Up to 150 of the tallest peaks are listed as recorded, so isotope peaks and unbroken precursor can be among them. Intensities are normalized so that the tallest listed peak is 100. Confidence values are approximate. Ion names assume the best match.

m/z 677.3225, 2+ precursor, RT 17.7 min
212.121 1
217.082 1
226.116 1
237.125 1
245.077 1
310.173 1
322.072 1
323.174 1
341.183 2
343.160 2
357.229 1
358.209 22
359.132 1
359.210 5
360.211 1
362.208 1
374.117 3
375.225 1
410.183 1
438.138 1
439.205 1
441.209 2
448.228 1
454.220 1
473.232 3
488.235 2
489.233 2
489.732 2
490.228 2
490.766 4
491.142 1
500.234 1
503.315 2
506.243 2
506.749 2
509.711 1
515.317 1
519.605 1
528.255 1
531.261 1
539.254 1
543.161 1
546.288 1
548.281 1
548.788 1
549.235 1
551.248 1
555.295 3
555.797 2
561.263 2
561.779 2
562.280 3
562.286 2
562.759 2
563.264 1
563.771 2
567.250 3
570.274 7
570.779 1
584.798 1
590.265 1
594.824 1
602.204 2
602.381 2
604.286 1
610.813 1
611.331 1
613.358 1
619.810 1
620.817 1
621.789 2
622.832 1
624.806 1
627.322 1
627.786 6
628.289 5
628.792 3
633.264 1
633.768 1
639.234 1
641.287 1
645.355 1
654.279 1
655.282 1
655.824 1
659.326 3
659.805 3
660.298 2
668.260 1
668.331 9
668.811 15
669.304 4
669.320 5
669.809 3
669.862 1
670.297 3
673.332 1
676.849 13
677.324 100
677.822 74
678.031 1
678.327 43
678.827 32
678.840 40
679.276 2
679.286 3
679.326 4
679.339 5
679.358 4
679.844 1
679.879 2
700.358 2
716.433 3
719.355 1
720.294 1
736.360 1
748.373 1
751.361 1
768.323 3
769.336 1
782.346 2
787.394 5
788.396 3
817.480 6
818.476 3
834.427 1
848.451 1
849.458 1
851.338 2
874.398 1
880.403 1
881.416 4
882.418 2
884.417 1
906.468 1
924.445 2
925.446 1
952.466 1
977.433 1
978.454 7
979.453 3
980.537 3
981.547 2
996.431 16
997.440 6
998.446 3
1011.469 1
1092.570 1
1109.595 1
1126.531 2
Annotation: 217.082 a2, 245.077 b2, 374.117 b3, 375.225 y3, 490.228 b8^2, 490.766 y8^2, 503.315 y4, 546.288 y9-H2O^2, 555.295 y9^2, 555.797 y9^2 isotope, 602.381 y5, 604.286 b10^2, 610.813 y10-H2O^2, 619.810 y10^2, 668.331 parent-H2O^2, 668.811 parent-NH3^2, 716.433 y6, 817.480 y7, 818.476 y7 isotope, 851.338 b7, 980.537 y8, 981.547 y8 isotope, 1092.570 y9-NH3, 1109.595 y9
Rank 1: DEEYTNVKLDK - 90%
Modifications: none
Molecular formula: C58H92N14O23
Theoretical neutral mass: 1352.6460 Da
Mass error: -11.5 ppm
Bonds covered: 9 of 10
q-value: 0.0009
Measured neutral mass: 1352.630 Da

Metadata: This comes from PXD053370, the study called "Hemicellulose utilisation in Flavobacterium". Sample origin: Flavobacterium sp. F52. The sample: strain: DSM2064 (UW101); material: whole cells; medium: minimal A medium with xyloglucan. The enzyme used for digestion was trypsin. Mass spectrometer used: Orbitrap Fusion.